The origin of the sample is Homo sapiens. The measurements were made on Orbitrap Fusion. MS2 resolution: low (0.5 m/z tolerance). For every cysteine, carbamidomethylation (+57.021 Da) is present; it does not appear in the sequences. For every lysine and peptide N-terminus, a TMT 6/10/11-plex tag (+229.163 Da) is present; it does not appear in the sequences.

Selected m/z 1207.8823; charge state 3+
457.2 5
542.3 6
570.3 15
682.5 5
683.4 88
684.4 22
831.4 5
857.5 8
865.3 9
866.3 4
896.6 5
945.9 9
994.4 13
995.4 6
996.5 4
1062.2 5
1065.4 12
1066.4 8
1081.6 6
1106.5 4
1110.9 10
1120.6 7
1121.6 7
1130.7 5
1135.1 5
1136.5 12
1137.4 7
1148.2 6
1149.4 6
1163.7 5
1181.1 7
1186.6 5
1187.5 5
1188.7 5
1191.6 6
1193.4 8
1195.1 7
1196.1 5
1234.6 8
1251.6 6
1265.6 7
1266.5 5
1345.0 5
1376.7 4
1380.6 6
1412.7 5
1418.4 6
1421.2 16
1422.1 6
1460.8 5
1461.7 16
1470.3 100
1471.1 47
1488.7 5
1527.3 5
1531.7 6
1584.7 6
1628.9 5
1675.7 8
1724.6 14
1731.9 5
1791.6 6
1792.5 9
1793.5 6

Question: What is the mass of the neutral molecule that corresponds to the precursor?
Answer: The value is 3620.625 Da, the product of (m/z − 1.00728) and 3.

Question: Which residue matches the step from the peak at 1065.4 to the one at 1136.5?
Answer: The peaks are 71.1 apart, matching alanine (A) with residue mass 71.0.

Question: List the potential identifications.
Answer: LGGLLPPGGEGGPEATVVS[Phospho]DEDEAAEM[Oxidation]EDEAVR
Chance of being right: 0.95

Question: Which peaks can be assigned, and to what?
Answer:
  865.3 y7
  994.4 y8 +E
  1065.4 y9 +A
  1136.5 y10 +A
  1380.6 y12 +DE
  1791.6 y15 +S[Phospho]DE
  945.9 y16(2+) +V
  1081.6 y19(2+) +ATV
  1251.6 y23(2+)
  1470.3 y28(2+)
  570.3 b4
  683.4 b5 +L
  1120.6 b10
  1234.6 b12 +GG
  1460.8 b14 +PE
  1531.7 b15 +A
  1731.9 b17 +TV
  1724.6 b32(2+)
  1421.2 y28-H3PO4(2+)
  1461.7 y28-NH3(2+)
  857.5 b17-H2O(2+)
  1675.7 b32-H3PO4(2+)
  542.3 a4
  684.4 b5 13C
  866.3 y7 13C
  1066.4 y9 13C
  1137.4 y10 13C

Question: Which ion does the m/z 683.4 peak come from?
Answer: The identity of the m/z 683.4 peak is b5: the first 5 residues (LGGLL), charge 1+.

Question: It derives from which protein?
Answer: 1-phosphatidylinositol 4,5-bisphosphate phosphodiesterase delta-1 (PLCD1, P51178), residues 442 to 474.